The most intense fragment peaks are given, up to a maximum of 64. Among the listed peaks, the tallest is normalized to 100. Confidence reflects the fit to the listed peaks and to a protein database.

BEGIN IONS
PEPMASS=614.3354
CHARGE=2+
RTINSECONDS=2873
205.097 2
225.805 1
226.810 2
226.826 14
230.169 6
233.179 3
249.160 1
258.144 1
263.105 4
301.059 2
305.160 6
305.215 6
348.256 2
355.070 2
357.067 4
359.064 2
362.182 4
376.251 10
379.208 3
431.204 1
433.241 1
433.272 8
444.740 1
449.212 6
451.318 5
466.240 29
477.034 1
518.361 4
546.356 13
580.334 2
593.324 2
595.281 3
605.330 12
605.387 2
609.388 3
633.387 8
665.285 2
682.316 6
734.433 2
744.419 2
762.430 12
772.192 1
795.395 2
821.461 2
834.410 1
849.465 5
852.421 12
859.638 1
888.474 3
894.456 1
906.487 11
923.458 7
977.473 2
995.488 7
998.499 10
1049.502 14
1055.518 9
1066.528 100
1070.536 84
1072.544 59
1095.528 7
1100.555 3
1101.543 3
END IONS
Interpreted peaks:
mz,ion
379.208,y3 +GFR
466.240,y4 +S
595.281,y5 +E
682.316,y6 +S
795.395,y7 +I
852.421,y8 +G
376.251,b1 +[+304.2071]-A
433.272,b2 +G
546.356,b3 +I
633.387,b4 +S
762.430,b5 +E
849.465,b6 +S
906.487,b7 +G
305.160,y2-NH3
362.182,y3-NH3
449.212,y4-NH3
665.285,y6-NH3
834.410,y8-H2O
744.419,b5-H2O
888.474,b7-H2O
348.256,a1
518.361,a3
734.433,a5
605.330,precursor-H2O^2
258.144,internal GIS
305.215,intact tag
Candidates:
* [+304.2071]-AGISESGFR (0.99)
Modifications: a TMTpro tag on the N-terminus
Elemental formula: C47[13C]7H87N13[15N]2O17
Theoretical neutral mass: 1226.6580 Da
Error: -1.4 ppm
Protein: Hypothetical metallo hydrolase (Bd2858, Q6MJC3)
Position in protein: 336-344
Species: Bdellovibrio bacteriovorus
Observed mass: 1226.656 Da
Residues the ladder does not order: F8-R9

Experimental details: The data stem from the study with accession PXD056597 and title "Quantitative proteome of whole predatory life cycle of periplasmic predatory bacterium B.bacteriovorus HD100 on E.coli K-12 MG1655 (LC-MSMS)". Sample source (organism): Bdellovibrio bacteriovorus HD100. Recorded for this sample: strain: HD100 and K-12 MG1655; material: cell pellet; genotype: wild type; medium: Ca/HEPES buffer. Enzyme: trypsin. Note that the instrument was Orbitrap Fusion Lumos.